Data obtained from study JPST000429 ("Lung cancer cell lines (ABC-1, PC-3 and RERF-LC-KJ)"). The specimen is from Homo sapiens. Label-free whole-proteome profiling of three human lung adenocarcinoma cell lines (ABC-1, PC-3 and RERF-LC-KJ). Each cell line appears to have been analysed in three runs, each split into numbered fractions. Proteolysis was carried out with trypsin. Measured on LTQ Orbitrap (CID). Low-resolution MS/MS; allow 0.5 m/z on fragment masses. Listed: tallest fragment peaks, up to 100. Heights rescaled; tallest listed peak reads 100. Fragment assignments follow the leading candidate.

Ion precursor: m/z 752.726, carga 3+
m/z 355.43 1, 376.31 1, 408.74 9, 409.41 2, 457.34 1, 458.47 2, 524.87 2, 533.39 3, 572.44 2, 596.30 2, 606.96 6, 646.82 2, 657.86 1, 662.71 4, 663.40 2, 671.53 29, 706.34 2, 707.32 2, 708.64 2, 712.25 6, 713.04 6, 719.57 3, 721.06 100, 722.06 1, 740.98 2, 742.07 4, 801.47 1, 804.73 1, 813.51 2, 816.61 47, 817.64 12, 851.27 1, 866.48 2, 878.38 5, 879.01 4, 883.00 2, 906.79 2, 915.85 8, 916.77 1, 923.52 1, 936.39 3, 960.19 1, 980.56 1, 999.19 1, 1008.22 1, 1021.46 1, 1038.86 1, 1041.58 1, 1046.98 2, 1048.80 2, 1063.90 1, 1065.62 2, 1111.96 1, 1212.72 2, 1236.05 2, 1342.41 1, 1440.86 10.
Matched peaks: 408.74 -> y7++ | 458.47 -> y8++ | 572.44 -> y10++ | 671.53 -> b12++ | 721.06 -> b13++ | 816.61 -> y7+ | 817.64 -> y7+ isotope | 878.38 -> b16++ | 915.85 -> y8+ | 916.77 -> y8+ isotope | 1440.86 -> b13+
Call: YHIQGIEGQSVEVSNIVDIR (good)
Calculated monoisotopic mass: 2255.1546 Da
Backbone bonds with an ion: 4 of 19
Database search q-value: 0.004
Precursor neutral mass: 2255.156 Da
Residues the ladder does not order: Y1-S10, V11-E12, S14-I16, V17-R20